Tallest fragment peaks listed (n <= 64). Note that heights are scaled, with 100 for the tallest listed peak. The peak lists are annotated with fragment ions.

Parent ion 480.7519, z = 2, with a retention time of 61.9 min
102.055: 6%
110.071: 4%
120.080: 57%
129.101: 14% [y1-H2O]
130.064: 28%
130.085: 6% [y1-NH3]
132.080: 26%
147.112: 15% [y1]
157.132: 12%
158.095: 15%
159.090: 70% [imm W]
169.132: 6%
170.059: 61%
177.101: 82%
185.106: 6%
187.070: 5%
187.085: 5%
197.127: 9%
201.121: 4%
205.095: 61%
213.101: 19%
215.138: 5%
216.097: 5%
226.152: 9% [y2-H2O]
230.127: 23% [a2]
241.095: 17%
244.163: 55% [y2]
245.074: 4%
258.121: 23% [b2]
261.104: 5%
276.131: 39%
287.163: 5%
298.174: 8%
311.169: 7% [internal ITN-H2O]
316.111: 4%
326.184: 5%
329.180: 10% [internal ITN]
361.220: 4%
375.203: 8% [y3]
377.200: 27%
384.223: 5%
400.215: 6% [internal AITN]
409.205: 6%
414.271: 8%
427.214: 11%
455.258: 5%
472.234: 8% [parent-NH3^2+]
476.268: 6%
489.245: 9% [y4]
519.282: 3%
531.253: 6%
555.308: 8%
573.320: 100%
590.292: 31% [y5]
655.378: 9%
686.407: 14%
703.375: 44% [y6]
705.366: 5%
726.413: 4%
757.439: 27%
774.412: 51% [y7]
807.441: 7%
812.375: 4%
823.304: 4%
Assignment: WAITNMPK [99%]
PTMs: none
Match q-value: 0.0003
Organism: Blautia producta
Stretches of unproven order: none
Apparently also in the isolation window: GFAIPVTEK (2+), giving b2 205.10, b3 276.13, y3 377.20, y4 476.27, y5 573.32, y6 686.41, y7 757.44

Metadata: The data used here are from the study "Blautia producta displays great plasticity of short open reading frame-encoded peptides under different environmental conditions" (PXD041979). Sample source (organism): Blautia producta ATCC 27340 = DSM 2950. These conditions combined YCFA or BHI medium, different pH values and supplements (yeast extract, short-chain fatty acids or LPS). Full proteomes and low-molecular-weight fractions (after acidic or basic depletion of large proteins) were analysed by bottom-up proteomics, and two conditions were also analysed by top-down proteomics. Sample conditions: strain: DSM 2950; genome: CP039126; material: cells; time: exponential phase; medium: YCFA; extract: low-molecular-weight fraction, basic depletion (ACN/TEAB). The peptides come from proteins digested with trypsin. The technique used to fragment the peptides was HCD.